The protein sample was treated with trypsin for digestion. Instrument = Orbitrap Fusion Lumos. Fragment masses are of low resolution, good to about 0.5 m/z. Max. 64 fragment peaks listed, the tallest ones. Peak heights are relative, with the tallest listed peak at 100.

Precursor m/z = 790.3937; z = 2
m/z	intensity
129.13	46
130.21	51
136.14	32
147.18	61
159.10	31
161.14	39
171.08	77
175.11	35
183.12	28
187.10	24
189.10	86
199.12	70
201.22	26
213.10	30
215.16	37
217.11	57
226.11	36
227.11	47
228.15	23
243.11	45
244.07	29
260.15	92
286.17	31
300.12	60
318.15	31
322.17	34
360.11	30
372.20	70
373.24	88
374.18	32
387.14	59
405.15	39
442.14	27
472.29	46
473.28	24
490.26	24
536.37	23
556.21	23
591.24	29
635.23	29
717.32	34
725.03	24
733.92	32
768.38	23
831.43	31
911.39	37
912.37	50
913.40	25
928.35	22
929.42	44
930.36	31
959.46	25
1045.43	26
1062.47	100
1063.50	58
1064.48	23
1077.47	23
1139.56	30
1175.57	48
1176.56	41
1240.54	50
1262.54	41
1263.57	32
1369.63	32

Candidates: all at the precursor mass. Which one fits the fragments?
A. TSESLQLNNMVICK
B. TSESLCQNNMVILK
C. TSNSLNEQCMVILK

Candidate B. Matched ions (b and y): 7 for A, 13 for B and 6 for C.

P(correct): 0.99
Fragment ions:
1062.47,y9
260.15,y2
373.24,y3
189.10,b2
171.08,b2-H2O
147.18,y1
300.12,b3-H2O
387.14,b4-H2O
1063.50,y9 isotope
1175.57,y10
129.13,y1-H2O
472.29,y4
1176.56,y10 isotope
1262.54,y11
405.15,b4
161.14,a2
717.32,y6
374.18,y3 isotope
1263.57,y11 isotope
831.43,y7
318.15,b3
1045.43,y9-NH3
959.46,y8
490.26,a5